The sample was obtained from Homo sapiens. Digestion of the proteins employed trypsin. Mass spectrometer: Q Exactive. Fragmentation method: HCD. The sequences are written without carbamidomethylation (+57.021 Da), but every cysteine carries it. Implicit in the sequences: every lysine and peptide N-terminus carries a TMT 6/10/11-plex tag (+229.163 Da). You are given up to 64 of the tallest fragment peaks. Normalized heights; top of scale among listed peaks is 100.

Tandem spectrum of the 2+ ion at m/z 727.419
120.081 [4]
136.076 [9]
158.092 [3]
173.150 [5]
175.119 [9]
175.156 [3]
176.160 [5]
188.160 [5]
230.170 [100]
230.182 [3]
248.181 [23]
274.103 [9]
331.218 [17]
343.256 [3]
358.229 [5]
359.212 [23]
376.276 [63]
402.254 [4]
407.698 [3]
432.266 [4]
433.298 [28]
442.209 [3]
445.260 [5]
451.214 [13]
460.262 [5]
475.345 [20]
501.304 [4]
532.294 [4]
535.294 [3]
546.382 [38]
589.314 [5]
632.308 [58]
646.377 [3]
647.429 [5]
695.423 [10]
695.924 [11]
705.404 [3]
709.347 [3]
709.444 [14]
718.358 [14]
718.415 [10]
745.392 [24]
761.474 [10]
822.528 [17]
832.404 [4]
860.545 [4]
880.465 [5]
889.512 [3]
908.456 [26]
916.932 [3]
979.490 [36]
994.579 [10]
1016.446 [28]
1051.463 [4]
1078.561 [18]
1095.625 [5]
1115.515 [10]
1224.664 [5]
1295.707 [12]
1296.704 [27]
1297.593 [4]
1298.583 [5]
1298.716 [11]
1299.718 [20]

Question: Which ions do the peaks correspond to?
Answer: y(1) +K at 376.276, y(2) +V at 475.345, y(3) +A at 546.382, y(4) +Y at 709.444, y(5) +L at 822.528, y(7) +GD at 994.579, y(8) +T at 1095.625, b(1) +E at 359.212, b(2) +T at 460.262, b(4) +GD at 632.308, b(5) +L at 745.392, b(6) +Y at 908.456, b(7) +A at 979.490, b(8) +V at 1078.561, a(1) at 331.218, a(2) at 432.266, a(6) at 880.465, p-H2O²⁺ at 718.415, int. TGD at 274.103, Y immonium at 136.076, intact tag at 230.170

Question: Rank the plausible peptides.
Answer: ETGDLYAVK
Estimated probability: 0.99